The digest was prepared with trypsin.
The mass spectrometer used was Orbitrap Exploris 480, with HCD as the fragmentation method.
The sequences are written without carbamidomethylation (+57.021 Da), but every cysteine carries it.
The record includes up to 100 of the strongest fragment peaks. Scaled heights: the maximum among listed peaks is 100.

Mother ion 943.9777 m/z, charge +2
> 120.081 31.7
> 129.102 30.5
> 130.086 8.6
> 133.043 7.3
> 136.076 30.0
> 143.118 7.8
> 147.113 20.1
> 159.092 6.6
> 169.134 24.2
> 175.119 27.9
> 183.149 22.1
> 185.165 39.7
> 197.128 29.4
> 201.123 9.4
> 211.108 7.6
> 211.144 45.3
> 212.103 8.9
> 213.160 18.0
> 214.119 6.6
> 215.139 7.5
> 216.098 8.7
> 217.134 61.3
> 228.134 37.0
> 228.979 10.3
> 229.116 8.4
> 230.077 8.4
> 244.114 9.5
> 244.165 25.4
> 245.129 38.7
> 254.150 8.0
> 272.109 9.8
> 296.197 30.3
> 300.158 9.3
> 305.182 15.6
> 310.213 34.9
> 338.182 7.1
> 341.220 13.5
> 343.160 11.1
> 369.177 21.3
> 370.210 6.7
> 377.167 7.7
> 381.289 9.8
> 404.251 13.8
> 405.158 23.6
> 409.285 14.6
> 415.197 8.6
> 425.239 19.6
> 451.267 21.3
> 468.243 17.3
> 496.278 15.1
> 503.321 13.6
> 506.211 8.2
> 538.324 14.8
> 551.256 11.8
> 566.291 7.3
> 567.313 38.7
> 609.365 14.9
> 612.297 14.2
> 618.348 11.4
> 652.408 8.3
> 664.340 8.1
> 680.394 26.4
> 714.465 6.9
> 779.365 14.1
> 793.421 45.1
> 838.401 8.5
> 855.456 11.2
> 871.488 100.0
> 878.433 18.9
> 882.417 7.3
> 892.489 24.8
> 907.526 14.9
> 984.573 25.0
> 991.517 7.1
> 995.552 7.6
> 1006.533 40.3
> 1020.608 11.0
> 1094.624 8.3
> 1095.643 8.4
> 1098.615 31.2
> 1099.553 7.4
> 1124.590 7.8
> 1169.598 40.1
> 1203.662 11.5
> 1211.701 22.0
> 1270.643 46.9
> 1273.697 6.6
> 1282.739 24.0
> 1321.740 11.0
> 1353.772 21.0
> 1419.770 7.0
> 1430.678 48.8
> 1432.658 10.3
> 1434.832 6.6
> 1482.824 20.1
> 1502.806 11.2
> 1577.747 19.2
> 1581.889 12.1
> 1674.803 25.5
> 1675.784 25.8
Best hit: VIPFCTYNVLNDLYR
Confidence: 0.99
Molecular formula: C87H131N21O24S; Precursor mass error: +0.6 ppm; Matched intensity: 30%; Cleavages seen: 12 of 14
Ions assigned:
y1 175.119
y2 338.182
y3 451.267
y4 566.291
y6 793.421
y7 892.489
y8 1006.533
y9 1169.598
y10 1270.643
y11 1430.678
y12 1577.747
y13 1674.803
b2 213.160
b3 310.213
a2 185.165
internal-LND 343.160
internal-PFC 405.158
internal-PFCT 506.211
immonium F 120.081
immonium C(cam) 133.043
immonium Y 136.076